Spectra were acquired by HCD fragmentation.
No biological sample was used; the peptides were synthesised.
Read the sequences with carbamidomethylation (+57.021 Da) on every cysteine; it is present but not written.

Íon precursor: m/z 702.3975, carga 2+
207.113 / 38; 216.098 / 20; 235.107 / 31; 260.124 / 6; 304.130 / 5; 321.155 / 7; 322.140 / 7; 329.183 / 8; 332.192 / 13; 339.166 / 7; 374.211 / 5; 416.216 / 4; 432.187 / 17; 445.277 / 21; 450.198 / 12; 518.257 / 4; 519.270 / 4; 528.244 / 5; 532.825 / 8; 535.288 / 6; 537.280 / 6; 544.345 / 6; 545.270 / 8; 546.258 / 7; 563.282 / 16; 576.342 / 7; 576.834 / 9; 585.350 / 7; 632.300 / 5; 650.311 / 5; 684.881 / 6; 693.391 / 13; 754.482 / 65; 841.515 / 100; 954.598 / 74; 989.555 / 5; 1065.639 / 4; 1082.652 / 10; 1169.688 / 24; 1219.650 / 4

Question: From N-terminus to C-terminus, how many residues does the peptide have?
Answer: Number of residues: 13.

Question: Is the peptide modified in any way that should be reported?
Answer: No reportable modification.

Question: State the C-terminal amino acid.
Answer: K = lysine.

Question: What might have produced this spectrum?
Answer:
- SFSQLSPLVLGQK: confident

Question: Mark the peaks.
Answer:
332.192 y3
445.277 y4
544.345 y5
754.482 y7
841.515 y8
954.598 y9
1082.652 y10
1169.688 y11
585.350 y11++
235.107 b2
322.140 b3
450.198 b4
563.282 b5
650.311 b6
1065.639 y10-NH3
532.825 y10-H2O++
576.342 y11-H2O++
576.834 y11-NH3++
304.130 b3-H2O
432.187 b4-H2O
545.270 b5-H2O
546.258 b5-NH3
632.300 b6-H2O
207.113 a2
535.288 a5
693.391 parent-H2O++
216.098 internal-SQ
329.183 internal-SQL
416.216 internal-SQLS

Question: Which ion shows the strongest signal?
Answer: m/z 841.515 corresponds to y8, i.e. the last 8 residues (SPLVLGQK), charge 1+.

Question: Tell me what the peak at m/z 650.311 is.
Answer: The ion observed at m/z 650.311 is b6. It represents the first 6 residues (SFSQLS), charge 1+.